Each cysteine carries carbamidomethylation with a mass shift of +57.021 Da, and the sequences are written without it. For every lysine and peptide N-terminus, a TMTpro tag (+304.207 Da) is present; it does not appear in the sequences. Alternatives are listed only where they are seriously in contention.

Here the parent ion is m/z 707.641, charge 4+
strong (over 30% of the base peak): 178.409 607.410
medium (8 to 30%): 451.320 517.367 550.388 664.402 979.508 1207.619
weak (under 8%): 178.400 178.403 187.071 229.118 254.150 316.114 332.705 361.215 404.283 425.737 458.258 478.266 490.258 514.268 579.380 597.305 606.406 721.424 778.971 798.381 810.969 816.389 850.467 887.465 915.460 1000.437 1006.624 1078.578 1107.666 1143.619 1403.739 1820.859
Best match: VIM(ox)GEEVEPVGLM(ox)TGSGVVGVK (99%)
Molecular formula: C111[13C]14H213N25[15N]4O39S2
Calculated mass: 2826.5368 Da
Bonds covered: 14 of 21
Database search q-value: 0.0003
Precursor neutral mass: 2826.535 Da
Interpreted peaks: 451.320 y1+ | 550.388 y2+ | 607.410 y3+ | 1006.624 y8+ | 1107.666 y9+ | 810.969 y14++ | 404.283 b1+ | 517.367 b2+ | 664.402 b3+ | 721.424 b4+ | 850.467 b5+ | 979.508 b6+ | 1078.578 b7+ | 1207.619 b8+ | 1403.739 b10+ | 778.971 y14-CH4SO++ | 1143.619 b8-CH4SO+ | 187.071 GE internal | 229.118 EV internal | 254.150 PVG internal | 316.114 GEE internal | 514.268 PVGLM(ox) internal

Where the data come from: Sampled organism(s): Homo sapiens. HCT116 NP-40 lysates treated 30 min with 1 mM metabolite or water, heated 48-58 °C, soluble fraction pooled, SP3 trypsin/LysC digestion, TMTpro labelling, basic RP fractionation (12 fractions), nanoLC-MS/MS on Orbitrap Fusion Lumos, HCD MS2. Sample details: strain: HCT116; material: cell lysate; extract: soluble fraction after 48-58 °C heat gradient; multiplexed treatments: water control, O-acetyl-ADP-ribose, ADP-ribose, nicotinamide, NAD, AMP (1 mM each). Protease for the digest: trypsin. These are HCD spectra acquired on Orbitrap Fusion Lumos.